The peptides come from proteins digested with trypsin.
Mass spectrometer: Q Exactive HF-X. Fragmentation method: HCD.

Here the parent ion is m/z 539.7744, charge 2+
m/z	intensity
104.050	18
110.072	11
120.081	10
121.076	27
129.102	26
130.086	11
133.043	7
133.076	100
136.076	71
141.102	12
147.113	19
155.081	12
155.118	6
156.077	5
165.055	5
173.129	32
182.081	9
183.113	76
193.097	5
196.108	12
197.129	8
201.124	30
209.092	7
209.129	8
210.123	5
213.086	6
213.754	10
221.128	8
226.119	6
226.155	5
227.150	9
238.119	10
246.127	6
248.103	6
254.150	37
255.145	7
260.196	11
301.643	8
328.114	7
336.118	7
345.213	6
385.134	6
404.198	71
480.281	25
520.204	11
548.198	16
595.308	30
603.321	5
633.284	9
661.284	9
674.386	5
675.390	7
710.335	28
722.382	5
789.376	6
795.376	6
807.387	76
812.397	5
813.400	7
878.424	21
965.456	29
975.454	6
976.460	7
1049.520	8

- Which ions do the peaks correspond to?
  147.113 → y_1 +K
260.196 → y_2 +I
480.281 → y_4 +GY
595.308 → y_5 +N(+0.98)
710.335 → y_6 +D
807.387 → y_7 +P
404.198 → y_7++
878.424 → y_8 +A
965.456 → y_9 +S
201.124 → b_2 +LS
129.102 → y_1-H2O
130.086 → y_1-NH3
789.376 → y_7-H2O
183.113 → b_2-H2O
254.150 → b_3-H2O
173.129 → a_2
213.086 → PD internal
328.114 → PDN(+0.98) internal
336.118 → N(+0.98)GY internal
385.134 → PDN(+0.98)G internal
548.198 → PDN(+0.98)GY internal
661.284 → PDN(+0.98)GYI internal
136.076 → imm(Y)

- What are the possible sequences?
  LSAPDN(+0.98)GYIK
Estimated confidence: 0.99
Lower-ranked matches: none